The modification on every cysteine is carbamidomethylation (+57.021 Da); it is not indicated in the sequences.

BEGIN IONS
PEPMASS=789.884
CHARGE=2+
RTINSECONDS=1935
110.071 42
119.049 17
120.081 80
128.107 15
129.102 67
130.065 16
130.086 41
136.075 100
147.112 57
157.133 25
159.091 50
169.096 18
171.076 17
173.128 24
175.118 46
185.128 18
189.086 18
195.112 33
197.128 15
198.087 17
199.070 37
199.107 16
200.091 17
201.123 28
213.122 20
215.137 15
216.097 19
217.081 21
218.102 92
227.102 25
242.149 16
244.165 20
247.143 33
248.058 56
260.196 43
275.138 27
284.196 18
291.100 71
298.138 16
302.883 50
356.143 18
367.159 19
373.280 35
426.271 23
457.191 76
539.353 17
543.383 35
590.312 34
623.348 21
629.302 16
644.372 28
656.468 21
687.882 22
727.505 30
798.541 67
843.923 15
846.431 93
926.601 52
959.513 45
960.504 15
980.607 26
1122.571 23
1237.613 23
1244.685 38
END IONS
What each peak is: 136.08 Y immonium, 846.43 y7, 457.19 b4, 175.12 y1, 959.51 y8, 195.11 b2-18, 644.37 y5, 1122.57 y9, 1237.61 y10, 213.12 b2, 185.13 a2, 128.11 a1
Match: [Acetyl]-IGEDYISDLDQLR
Probability correct: 0.80

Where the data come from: Species sampled: Mus musculus. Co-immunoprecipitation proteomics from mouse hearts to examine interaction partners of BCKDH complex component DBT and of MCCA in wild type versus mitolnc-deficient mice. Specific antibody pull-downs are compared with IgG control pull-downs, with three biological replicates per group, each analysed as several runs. enzyme=trypsin. Spectra were recorded on Q Exactive using HCD fragmentation.